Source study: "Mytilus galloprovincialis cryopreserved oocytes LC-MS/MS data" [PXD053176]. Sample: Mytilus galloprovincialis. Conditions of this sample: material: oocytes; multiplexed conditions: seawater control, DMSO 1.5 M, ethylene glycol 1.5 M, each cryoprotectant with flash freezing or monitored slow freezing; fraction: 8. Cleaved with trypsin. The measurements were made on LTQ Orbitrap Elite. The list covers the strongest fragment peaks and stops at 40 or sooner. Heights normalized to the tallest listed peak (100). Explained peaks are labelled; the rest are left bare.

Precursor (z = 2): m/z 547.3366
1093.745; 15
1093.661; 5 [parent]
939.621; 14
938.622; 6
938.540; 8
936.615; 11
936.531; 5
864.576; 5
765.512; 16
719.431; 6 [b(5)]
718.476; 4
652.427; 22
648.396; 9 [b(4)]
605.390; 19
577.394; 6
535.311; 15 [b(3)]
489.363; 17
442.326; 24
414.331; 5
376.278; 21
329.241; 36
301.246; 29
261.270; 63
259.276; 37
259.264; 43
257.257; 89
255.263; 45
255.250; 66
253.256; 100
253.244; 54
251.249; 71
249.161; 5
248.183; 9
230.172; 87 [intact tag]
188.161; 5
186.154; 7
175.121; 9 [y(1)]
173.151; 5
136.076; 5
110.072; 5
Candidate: (+229.16)-SFAIALSR [90%]
Modifications: a TMT 6/10/11-plex tag on the N-terminus | Calculated monoisotopic mass: 1092.6494 Da | Explained intensity: 13% | Backbone bonds with an ion: 4 of 7 | From protein: CD109 antigen (MGAL_10B009140, A0A8B6GYA0) | Residues: 531-538 | Organism: Mytilus galloprovincialis | Measured neutral mass: 1092.659 Da | Residues whose order the peaks leave open: S1-A3, L6-S7